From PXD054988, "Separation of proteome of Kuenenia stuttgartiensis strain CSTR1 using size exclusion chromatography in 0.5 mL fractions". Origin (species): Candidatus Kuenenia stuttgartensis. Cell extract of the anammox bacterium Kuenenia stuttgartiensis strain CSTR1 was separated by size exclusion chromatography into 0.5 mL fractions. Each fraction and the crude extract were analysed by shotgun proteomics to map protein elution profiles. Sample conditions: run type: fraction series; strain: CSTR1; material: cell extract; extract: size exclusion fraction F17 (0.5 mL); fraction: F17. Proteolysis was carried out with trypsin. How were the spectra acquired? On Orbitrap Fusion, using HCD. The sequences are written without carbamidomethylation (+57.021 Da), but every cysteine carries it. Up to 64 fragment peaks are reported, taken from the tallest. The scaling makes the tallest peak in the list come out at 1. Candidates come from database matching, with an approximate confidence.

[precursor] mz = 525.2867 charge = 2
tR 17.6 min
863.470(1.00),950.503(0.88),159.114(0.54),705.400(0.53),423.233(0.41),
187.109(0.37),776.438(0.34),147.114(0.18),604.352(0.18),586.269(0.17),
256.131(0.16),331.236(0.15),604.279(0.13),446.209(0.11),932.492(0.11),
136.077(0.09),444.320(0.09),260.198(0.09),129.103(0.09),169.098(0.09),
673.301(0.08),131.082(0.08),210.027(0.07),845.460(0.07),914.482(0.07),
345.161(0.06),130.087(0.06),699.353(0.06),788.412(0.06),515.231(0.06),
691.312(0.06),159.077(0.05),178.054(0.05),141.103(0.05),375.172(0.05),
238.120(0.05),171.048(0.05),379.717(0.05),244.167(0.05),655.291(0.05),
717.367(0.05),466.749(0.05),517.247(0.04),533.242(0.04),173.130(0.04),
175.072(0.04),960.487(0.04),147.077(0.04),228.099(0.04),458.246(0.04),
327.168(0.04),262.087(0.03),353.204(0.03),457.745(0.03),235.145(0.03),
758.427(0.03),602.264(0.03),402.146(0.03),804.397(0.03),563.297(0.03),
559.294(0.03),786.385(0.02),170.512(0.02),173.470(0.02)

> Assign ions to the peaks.
147.114 y(1), 260.198 y(2), 331.236 y(3), 444.320 y(4), 604.352 y(5), 705.400 y(6), 353.204 y(6)^2, 776.438 y(7), 863.470 y(8), 950.503 y(9), 187.109 b(2), 129.103 y(1)-18, 130.087 y(1)-17, 758.427 y(7)-18, 379.717 y(7)-18^2, 845.460 y(8)-18, 423.233 y(8)-18^2, 932.492 y(9)-18, 466.749 y(9)-18^2, 169.098 b(2)-18, 256.131 b(3)-18, 327.168 b(4)-18, 159.114 a(2), 131.082 int SA-28, 147.077 int SS-28, 159.077 int SA, 175.072 int SS, 262.087 int TC, 345.161 int CLA, 375.172 int TCL, 446.209 int ATCL, 458.246 int CLAI

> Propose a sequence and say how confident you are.
VSSATCLAIK (almost certain)

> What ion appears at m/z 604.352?
It is y(5) at m/z 604.352: the last 5 residues (CLAIK), charge 1+.